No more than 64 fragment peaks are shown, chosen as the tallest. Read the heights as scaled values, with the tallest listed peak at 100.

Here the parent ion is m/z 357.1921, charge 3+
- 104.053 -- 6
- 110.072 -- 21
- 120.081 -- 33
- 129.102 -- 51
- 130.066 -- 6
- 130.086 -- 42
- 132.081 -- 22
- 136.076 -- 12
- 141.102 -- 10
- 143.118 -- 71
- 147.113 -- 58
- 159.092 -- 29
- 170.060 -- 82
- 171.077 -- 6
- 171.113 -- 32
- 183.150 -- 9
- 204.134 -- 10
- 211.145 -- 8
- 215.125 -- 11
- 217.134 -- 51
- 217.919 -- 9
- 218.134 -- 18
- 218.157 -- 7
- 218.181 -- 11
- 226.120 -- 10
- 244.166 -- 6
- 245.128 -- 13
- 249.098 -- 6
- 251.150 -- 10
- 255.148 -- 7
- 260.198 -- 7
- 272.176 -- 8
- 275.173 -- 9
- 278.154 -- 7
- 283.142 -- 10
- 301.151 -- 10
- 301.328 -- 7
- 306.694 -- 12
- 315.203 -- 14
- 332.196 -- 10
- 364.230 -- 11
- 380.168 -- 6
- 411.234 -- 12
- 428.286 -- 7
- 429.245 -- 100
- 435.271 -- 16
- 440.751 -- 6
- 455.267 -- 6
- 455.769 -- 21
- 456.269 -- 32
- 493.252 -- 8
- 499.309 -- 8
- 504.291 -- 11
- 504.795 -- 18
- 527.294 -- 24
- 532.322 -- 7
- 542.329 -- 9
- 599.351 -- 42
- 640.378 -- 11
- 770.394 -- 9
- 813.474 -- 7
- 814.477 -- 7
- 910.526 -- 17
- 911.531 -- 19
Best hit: WINQHLMK, probability 0.90
Molecular formula: C49H76N14O11S | Matched intensity: 20% | Cleavages seen: 3 of 7 | Measured neutral mass: 1068.554 Da | Order not fixed by the main ion series: W1-I2, N3-L6
Peaks accounted for:
147.113  y(1)
129.102  y(1)-H2O
130.086  y(1)-NH3
159.092  imm. W
110.072  imm. H
770.394  y(6)
272.176  a(2)
278.154  y(2)
104.053  imm. M

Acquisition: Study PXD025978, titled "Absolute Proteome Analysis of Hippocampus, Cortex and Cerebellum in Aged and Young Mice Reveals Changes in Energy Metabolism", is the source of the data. Sample origin: Mus musculus. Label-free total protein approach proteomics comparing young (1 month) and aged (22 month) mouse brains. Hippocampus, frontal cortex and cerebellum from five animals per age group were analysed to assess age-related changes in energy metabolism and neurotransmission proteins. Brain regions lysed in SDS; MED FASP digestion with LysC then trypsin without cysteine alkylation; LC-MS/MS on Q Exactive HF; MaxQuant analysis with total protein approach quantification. The digest was prepared with trypsin. Precursors were fragmented using HCD; instrument: Q Exactive HF.